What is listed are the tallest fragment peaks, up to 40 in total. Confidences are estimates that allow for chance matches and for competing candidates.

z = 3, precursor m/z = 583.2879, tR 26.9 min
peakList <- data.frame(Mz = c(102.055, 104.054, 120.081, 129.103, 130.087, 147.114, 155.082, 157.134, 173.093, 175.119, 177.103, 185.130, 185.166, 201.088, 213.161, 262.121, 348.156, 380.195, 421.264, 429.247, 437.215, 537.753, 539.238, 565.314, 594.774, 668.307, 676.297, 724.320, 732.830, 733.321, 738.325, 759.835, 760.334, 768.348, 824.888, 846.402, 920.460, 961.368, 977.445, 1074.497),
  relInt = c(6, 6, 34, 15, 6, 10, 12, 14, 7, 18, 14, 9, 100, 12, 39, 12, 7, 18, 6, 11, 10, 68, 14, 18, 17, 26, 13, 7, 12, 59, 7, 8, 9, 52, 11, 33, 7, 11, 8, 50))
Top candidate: VLAEFNPMLGHRGC(triox)R
Confidence: 85%
Molecular formula: C73H118N24O22S2; Error: +7.1 ppm; Bonds covered: 12 of 14; Precursor neutral mass: 1746.842 Da; Order not fixed by the main ion series: R12-C14
Matched peaks:
ion	m/z
a2	185.166
y9^2	537.753
y6	733.321
y13^2	768.348
y9	1074.497
b2	213.161
imm F	120.081
y7	846.402
y11^2	668.307
y1	175.119
y10^2	594.774
LA-CO internal	157.134
y4	539.238
y5	676.297
AE internal	201.088
FN internal	262.121
y12^2	732.830
y14^2	824.888
y13-NH3^2 iso1	760.334
LA internal	185.130
y8	977.445
y13-NH3^2	759.835
AE-CO internal	173.093
AEF internal	348.156
y12-NH3^2	724.320
imm E	102.055
imm M	104.054

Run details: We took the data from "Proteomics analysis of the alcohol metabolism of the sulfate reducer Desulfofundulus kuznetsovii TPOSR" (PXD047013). Species: Desulfofundulus sp. TPOSR. Experimental condition: strain: TPOSR (DSM 110707); genome: GCF_011393055.1; material: cells; treatment: lactate (20 mM) as electron donor; time: mid-exponential phase. The protein sample was treated with trypsin for digestion. Mass spectrometer: Orbitrap Exploris 480. Fragmentation method: HCD.